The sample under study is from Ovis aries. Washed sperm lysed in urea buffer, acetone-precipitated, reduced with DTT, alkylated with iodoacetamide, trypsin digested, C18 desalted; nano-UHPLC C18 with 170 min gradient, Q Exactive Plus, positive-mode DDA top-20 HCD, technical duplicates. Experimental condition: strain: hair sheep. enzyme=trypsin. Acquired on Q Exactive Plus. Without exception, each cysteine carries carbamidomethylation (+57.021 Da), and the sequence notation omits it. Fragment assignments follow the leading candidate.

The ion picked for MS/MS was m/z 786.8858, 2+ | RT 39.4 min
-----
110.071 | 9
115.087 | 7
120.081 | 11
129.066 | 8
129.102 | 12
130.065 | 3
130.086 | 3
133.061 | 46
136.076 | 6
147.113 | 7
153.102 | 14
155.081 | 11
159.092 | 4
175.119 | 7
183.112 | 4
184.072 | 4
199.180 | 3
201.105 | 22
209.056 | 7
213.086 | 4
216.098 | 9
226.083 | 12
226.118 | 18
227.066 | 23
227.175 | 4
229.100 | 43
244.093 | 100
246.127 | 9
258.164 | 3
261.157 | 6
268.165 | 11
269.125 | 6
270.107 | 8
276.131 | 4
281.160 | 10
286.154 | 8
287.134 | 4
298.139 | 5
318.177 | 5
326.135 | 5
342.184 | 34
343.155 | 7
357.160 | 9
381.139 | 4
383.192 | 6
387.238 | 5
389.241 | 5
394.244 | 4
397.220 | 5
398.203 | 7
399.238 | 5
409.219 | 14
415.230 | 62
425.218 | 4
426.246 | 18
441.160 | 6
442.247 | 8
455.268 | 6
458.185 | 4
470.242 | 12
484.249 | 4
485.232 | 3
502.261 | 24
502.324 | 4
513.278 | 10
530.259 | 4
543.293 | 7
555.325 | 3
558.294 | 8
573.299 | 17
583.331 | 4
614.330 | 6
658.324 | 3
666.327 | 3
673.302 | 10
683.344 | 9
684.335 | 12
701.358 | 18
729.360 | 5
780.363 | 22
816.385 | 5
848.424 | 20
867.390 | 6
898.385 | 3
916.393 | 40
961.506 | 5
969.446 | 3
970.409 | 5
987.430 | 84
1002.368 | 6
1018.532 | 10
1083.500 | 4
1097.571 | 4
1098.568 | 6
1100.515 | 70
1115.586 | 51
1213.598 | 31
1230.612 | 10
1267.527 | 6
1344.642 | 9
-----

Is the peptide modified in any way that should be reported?
No.

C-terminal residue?
K, that is, lysine.

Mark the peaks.
y1+ +K 147.113, y2+ +N 261.157, y3+ +G 318.177, y4+ +P 415.230, y5+ +S 502.261, y6+ +A 573.299, y7+ +Q 701.358, y8+ +F 848.424, y9+ +L 961.506, y10+ +G 1018.532, y11+ +P 1115.586, y11++ 558.294, y12+ +D 1230.612, b2+ +DQ 244.093, b4+ +VD 458.185, y1-H2O+ 129.102, y1-NH3+ 130.086, y4-H2O+ 397.220, y4-NH3+ 398.203, y5-H2O+ 484.249, y5-NH3+ 485.232, y7-H2O+ 683.344, y7-NH3+ 684.335, y11-H2O+ 1097.571, b2-H2O+ 226.083, b2-NH3+ 227.066, b3-NH3+ 326.135, b4-NH3+ 441.160, a2+ 216.098, internal PGL 268.165, internal PGN 269.125, internal DPG 270.107, internal QAS 287.134, internal DPGL 383.192, internal PGLFQ 543.293, internal PGLFQA 614.330, immonium F 120.081

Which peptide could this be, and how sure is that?
  DQVDPGLFQASPGNK: 99%
Another precursor seems to contribute: GAPMLLAENCSPGPR [z=2] - b2+ 129.066, y1+ 175.119, b3+ 226.118, b4+ 357.160, y4+ 426.246, b5+ 470.242, y5+ 513.278, b6+ 583.331, y8+ 916.393, y9+ 987.430, y10+ 1100.515, y11+ 1213.598, y12+ 1344.642